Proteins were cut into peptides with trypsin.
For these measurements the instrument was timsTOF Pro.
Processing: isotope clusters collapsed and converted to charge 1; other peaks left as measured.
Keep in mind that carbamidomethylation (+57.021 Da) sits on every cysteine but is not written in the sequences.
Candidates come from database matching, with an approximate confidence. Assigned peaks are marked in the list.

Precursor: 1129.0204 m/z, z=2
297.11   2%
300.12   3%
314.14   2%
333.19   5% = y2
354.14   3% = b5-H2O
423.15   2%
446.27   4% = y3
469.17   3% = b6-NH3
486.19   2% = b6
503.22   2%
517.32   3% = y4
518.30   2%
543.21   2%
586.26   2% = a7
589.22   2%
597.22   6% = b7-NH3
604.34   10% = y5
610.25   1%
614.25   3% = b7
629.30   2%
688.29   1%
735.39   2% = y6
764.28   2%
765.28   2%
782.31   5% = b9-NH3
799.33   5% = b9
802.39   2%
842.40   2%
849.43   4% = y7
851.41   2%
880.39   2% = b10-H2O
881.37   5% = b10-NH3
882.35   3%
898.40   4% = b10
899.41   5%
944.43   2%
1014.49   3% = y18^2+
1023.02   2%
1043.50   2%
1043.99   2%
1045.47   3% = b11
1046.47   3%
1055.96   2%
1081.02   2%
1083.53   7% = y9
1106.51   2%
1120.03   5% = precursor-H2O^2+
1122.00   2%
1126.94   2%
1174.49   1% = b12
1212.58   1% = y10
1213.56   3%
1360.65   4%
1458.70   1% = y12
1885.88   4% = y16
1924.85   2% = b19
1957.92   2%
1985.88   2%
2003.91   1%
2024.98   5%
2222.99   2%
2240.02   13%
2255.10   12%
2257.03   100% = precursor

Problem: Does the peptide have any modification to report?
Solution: No.

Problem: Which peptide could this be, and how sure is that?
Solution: GDGAANQGQVFEAYNMSALWK, near certain

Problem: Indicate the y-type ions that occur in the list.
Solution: y2, y3, y4, y5, y6, y7, y9, y10, y12, y16 and y18.